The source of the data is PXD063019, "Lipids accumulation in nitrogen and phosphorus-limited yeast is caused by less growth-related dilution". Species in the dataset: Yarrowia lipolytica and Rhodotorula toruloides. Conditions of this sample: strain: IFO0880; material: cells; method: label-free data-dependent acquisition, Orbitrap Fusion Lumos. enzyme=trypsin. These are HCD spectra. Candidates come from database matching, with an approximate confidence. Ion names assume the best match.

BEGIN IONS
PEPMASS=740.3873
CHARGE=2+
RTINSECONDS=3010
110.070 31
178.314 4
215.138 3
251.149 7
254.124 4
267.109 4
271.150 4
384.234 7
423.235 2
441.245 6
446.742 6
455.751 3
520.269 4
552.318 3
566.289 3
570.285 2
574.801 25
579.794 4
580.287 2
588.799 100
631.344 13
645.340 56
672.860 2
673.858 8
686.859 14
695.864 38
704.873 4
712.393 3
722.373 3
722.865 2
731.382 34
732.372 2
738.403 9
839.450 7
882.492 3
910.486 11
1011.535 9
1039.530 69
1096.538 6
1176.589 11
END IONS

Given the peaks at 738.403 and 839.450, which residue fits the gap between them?
Subtraction gives 101.047, which matches the residue mass of threonine (T) (101.048).

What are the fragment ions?
110.070: imm. H
215.138: int(LT)
251.149: int(HL)
254.124: b2-NH3+
267.109: int(EH)
271.150: b2+
384.234: b3+
423.235: y4-H2O+
441.245: y4+
446.742: b8-H2O++
455.751: b8++
520.269: b9++
570.285: y5+
579.794: b10-H2O++
580.287: b10-NH3++
588.799: b10++
645.340: b11++
686.859: b12-H2O++
695.864: b12++
731.382: parent-H2O++
738.403: b6+
839.450: b7+
882.492: a8+
910.486: b8+
1011.535: a9+
1039.530: b9+
1096.538: y10+
1176.589: b10+

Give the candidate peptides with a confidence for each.
NRIPAWTAEHLTA, 99%

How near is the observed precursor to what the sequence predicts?
-2.0 ppm, based on a calculated m/z of 740.3888.

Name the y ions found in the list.
y4, y5 and y10.

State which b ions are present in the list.
b2, b3, b6, b7, b8, b9, b10, b11 and b12.

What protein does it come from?
Endonuclease (RHTO0S_18e00562g, A0A061BN16, Rhodotorula toruloides), residues 102 to 114; it is shared, with other genes numbering 2.